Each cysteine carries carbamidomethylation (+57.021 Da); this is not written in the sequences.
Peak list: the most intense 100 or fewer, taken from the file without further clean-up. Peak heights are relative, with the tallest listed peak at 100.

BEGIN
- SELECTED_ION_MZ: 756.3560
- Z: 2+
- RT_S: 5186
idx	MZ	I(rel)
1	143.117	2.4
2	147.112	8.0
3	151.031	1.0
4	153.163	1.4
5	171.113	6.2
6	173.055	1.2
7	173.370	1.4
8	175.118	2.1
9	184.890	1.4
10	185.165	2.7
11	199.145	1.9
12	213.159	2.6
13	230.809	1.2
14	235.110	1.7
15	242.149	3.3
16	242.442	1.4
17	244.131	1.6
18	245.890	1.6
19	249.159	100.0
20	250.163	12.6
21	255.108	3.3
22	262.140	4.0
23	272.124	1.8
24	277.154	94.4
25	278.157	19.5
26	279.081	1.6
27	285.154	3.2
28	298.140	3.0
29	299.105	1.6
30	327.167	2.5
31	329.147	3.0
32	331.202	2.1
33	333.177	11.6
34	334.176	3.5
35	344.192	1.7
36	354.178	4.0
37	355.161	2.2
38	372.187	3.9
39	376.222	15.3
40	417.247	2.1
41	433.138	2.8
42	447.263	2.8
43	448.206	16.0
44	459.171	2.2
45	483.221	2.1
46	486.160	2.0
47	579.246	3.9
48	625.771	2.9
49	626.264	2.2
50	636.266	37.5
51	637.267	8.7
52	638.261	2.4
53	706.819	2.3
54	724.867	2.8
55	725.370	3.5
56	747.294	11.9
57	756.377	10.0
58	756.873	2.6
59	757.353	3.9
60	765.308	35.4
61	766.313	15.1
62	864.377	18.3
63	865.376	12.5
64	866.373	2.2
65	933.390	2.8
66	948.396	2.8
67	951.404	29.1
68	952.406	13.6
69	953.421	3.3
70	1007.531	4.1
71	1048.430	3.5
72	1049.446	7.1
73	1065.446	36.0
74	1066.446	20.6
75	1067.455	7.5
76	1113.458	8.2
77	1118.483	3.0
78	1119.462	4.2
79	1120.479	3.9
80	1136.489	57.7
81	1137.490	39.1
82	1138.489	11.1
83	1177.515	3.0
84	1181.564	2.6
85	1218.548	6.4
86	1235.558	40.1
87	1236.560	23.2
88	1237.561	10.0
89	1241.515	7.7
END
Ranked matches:
1. YLVANSVEGMDADK (prob. 0.99)
Modifications: none | Elemental formula: C64H102N16O24S | Precursor mass error: +0.1 ppm | Bonds covered: 12 of 13 | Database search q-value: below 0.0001 | Taxon: Bdellovibrio bacteriovorus | Neutral mass: 1510.697 Da
Ions assigned: y1 (147.11); y2 (262.14); y3 (333.18); y4 (448.21); y5 (579.25); y6 (636.27); y7 (765.31); y8 (864.38); y9 (951.40); y10 (1065.45); y11 (1136.49); y12 (1235.56); b2 (277.15); b3 (376.22); b4 (447.26); y2-H2O (244.13); y7-H2O (747.29); y9-H2O (933.39); y10-NH3 (1048.43); y11-H2O (1118.48); y11-NH3 (1119.46); a2 (249.16); int(VA-CO) (143.12); int(VA) (171.11); int(LV-CO) (185.17); int(LV) (213.16); int(VAN) (285.15); int(VANS) (372.19); int(EGMD) (433.14); a2 M+1 (250.16); b2 M+1 (278.16); y6 M+1 (637.27); y7 M+1 (766.31); y8 M+1 (865.38); y8 M+2 (866.37); y9 M+1 (952.41); y10 M+1 (1066.45); y10 M+2 (1067.46); y11 M+1 (1137.49); y11 M+2 (1138.49); y12 M+1 (1236.56); y12 M+2 (1237.56)
Looks chimeric with: DGVGATMDSM[+15.9949]DLER (2+, m/z 756.82): b2 (173.06); y1 (175.12); b3 (272.12); b4 (329.15); y3 (417.25); y9 (1113.46); y11 (1241.52)

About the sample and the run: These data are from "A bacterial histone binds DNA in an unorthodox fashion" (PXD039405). Experimental condition: organism: Bdellovibrio bacteriovorus; material: cells; extract: whole cell extract; method: Q Exactive, HCD, 120 min gradient. Enzymatic digestion was performed using trypsin. Fragmentation method: HCD.